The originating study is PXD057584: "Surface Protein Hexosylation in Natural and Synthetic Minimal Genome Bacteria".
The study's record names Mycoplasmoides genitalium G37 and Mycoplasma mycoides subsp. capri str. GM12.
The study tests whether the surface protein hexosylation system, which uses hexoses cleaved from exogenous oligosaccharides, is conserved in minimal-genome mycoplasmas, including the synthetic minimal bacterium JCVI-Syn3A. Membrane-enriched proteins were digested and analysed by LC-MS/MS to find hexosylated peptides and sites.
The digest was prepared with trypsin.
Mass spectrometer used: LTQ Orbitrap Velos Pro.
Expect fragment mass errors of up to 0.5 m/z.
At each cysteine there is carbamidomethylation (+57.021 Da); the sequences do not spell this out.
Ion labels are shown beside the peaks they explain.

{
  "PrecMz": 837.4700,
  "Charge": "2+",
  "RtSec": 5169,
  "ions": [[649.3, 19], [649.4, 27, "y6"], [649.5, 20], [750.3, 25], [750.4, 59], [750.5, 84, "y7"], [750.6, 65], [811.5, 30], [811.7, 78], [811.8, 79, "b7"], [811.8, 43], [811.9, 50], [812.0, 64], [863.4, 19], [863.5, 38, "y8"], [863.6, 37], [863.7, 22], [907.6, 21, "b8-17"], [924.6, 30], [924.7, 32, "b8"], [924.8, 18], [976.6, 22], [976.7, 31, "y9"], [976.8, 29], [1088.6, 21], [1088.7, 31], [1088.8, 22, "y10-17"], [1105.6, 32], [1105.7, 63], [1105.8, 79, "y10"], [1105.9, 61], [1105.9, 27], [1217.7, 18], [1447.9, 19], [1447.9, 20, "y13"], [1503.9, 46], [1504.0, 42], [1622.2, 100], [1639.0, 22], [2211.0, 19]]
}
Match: ILDNIELITNSTISK
Match confidence: high
PTMs: none
Monoisotopic mass: 1672.9247 Da
Explained intensity: 28%
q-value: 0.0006
Protein match: Helix-turn-helix domain, rpiR family protein (TS59_0043, A0AAE2EIS9)
Protein positions: 28-42
Cleavage: one end was not made by the enzyme
Stretches of unproven order: D3-I5, N10-K15